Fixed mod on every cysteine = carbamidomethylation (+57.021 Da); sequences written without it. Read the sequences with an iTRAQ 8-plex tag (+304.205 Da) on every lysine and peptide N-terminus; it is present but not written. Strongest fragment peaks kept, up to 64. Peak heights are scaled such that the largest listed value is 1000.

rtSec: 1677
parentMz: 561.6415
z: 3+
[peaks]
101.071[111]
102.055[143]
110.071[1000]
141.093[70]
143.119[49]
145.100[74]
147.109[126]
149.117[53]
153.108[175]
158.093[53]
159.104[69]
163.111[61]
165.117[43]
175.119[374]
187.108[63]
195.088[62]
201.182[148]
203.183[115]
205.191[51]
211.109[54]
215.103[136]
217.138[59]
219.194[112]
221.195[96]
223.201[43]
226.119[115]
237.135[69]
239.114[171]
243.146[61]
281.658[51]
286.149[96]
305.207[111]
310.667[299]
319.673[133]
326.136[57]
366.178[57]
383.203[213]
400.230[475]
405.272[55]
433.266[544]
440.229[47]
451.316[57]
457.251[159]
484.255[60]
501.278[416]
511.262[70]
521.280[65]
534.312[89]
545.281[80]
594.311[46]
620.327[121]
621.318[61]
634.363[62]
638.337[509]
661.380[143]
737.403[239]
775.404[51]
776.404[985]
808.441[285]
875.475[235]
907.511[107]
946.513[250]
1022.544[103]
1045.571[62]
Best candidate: QEVDVAVHTPQR (confidence 0.99)
Observed mass: 1681.903 Da; Order not shown by the fragments: E2-V3, P10-Q11
Annotation: 101.071 [imm Q], 102.055 [imm E], 110.071 [imm H], 158.093 [y1-NH3+], 175.119 [y1+], 187.108 [internal VD-CO], 215.103 [internal VD], 226.119 [internal PQ], 237.135 [internal VH], 239.114 [internal HT], 286.149 [y2-NH3+], 310.667 [y5-H2O++], 319.673 [y5++], 383.203 [y3-NH3+], 400.230 [y3+], 405.272 [a1+], 433.266 [b1+], 484.255 [y4-NH3+], 501.278 [y4+], 534.312 [a2+], 545.281 [b2-NH3+], 620.327 [y5-H2O+], 621.318 [y5-NH3+], 638.337 [y5+], 661.380 [b3+], 737.403 [y6+], 776.404 [b4+], 808.441 [y7+], 875.475 [b5+], 907.511 [y8+], 946.513 [b6+], 1022.544 [y9+], 1045.571 [b7+]

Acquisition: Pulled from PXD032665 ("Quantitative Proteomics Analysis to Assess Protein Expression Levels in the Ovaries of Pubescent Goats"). Organism: Capra hircus. Conditions of this sample: strain: Anhui white goat; material: ovary; itraq mix: prepubertal and pubertal ovaries. Cleaved with trypsin. The instrument was Q Exactive HF.